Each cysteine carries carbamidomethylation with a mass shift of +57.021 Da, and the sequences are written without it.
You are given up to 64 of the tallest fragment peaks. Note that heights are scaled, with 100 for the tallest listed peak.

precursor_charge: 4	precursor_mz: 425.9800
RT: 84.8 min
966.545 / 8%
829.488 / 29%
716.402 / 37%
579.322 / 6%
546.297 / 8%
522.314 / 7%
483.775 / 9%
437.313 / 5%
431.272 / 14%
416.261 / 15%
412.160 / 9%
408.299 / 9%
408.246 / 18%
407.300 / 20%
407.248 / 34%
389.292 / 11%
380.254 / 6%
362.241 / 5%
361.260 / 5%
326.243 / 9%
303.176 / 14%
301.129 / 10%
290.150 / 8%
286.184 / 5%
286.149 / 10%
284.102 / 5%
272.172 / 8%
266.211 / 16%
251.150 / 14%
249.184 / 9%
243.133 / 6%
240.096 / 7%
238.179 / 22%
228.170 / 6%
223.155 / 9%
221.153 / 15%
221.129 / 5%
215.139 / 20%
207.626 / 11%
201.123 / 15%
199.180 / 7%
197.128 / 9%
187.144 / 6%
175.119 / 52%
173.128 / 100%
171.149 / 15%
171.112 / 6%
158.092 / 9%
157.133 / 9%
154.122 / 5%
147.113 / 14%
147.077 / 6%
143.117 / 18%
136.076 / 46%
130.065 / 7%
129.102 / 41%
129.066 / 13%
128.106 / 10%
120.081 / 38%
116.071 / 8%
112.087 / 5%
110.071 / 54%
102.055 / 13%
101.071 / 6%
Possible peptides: {"SLLEQ[Deamidated]YHLGLDQKR": "highly likely"}
PTMs: deamidation on Q5 | Calculated monoisotopic mass: 1699.8893 Da | Precursor mass error: +0.9 ppm | Share of listed intensity explained: 52% | From protein: Beta-glucuronidase (GUSB, P08236) | Taxon: Homo sapiens | Measured neutral mass: 1699.891 Da
Identified fragments:
966.545 / 8% "y8"
829.488 / 29% "y7"
716.402 / 37% "y6"
579.322 / 6% "none"
546.297 / 8% "y4"
522.314 / 7% "none"
483.775 / 9% "y8 2+"
437.313 / 5% "none"
431.272 / 14% "y3"
416.261 / 15% "none"
412.160 / 9% "none"
408.299 / 9% "none"
408.246 / 18% "none"
407.300 / 20% "none"
407.248 / 34% "none"
389.292 / 11% "none"
380.254 / 6% "none"
362.241 / 5% "none"
361.260 / 5% "none"
326.243 / 9% "none"
303.176 / 14% "none"
301.129 / 10% "internal YH"
290.150 / 8% "none"
286.184 / 5% "y2-NH3"
286.149 / 10% "none"
284.102 / 5% "none"
272.172 / 8% "none"
266.211 / 16% "none"
251.150 / 14% "internal HL"
249.184 / 9% "none"
243.133 / 6% "internal LE"
240.096 / 7% "none"
238.179 / 22% "none"
228.170 / 6% "none"
223.155 / 9% "internal HL-CO"
221.153 / 15% "none"
221.129 / 5% "none"
215.139 / 20% "internal LE-CO"
207.626 / 11% "y3-NH3 2+"
201.123 / 15% "b2"
199.180 / 7% "none"
197.128 / 9% "none"
187.144 / 6% "none"
175.119 / 52% "y1"
173.128 / 100% "a2"
171.149 / 15% "none"
171.112 / 6% "internal LG"
158.092 / 9% "y1-NH3"
157.133 / 9% "none"
154.122 / 5% "none"
147.113 / 14% "none"
147.077 / 6% "none"
143.117 / 18% "internal LG-CO"
136.076 / 46% "immonium Y"
130.065 / 7% "none"
129.102 / 41% "none"
129.066 / 13% "none"
128.106 / 10% "none"
120.081 / 38% "none"
116.071 / 8% "none"
112.087 / 5% "immonium R-NH3"
110.071 / 54% "immonium H"
102.055 / 13% "immonium E"
101.071 / 6% "immonium Q"

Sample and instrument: The biological source of the sample is Homo sapiens. Systematic proteome study of the inflammatory response of primary human endothelial cells and fibroblasts stimulated with interleukin 1-beta, with cells fractionated into secreted, cytoplasmic and nuclear proteins. This dataset holds the cytoplasmic fraction of stimulated umbilical vein endothelial cells only; unstimulated controls are in a separate dataset. Sample details: strain: HUVEC (primary human umbilical vein endothelial cells); material: endothelial cells; treatment: interleukin 1-beta; extract: cytoplasmic fraction; method: Q Exactive, data-dependent acquisition, label-free. Protein digestion was performed with trypsin. Peptide fragmentation: HCD.